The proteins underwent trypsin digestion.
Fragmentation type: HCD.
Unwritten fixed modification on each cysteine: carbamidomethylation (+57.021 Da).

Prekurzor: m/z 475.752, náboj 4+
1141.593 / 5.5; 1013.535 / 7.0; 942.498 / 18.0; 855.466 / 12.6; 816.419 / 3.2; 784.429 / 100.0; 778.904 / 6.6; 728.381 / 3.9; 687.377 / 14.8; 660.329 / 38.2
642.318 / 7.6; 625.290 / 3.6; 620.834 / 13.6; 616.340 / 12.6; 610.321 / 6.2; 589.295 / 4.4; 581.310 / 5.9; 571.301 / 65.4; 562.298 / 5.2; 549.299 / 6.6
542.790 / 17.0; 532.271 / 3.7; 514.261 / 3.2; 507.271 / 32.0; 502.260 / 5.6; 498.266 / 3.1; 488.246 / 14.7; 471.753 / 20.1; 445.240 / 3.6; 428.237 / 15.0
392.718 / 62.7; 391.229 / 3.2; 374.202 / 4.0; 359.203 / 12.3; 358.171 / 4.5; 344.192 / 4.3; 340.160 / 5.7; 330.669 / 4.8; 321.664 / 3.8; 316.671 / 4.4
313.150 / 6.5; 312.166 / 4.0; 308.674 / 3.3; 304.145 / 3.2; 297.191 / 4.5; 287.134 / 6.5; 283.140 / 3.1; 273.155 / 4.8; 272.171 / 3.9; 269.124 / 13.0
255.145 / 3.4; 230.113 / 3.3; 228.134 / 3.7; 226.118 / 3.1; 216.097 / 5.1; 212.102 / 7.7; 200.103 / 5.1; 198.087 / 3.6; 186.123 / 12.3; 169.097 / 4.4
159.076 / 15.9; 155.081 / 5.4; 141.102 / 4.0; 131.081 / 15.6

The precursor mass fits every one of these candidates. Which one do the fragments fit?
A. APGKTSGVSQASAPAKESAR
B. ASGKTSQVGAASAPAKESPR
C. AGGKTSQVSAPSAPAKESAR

The answer is ASGKTSQVGAASAPAKESPR, option B. Matched b and y fragment ions: 4 for A, 31 for B and 6 for C.

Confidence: secure
Assigned peaks: 272.171 (y2), 359.203 (y3), 488.246 (y4), 616.340 (y5), 308.674 (y5^2+), 687.377 (y6), 784.429 (y7), 392.718 (y7^2+), 855.466 (y8), 428.237 (y8^2+), 942.498 (y9), 471.753 (y9^2+), 1013.535 (y10), 507.271 (y10^2+), 542.790 (y11^2+), 1141.593 (y12), 571.301 (y12^2+), 620.834 (y13^2+), 728.381 (y15^2+), 778.904 (y16^2+), 562.298 (y17^3+), 581.310 (y18^3+), 610.321 (y19^3+), 159.076 (b2), 216.097 (b3), 344.192 (b4), 445.240 (b5), 532.271 (b6), 660.329 (b7), 330.669 (b7^2+), 816.419 (b9), 255.145 (y2-NH3), 498.266 (y10-H2O^2+), 198.087 (b3-H2O), 514.261 (b6-H2O), 642.318 (b7-H2O), 321.664 (b7-H2O^2+), 131.081 (a2), 141.102 (internal-AP-CO), 169.097 (internal-AP), 186.123 (internal-GK), 200.103 (internal-GAA), 212.102 (internal-AAS-H2O), 228.134 (internal-QV), 230.113 (internal-AAS), 273.155 (internal-SGK), 287.134 (internal-GAAS), 297.191 (internal-PAK), 374.202 (internal-SGKT)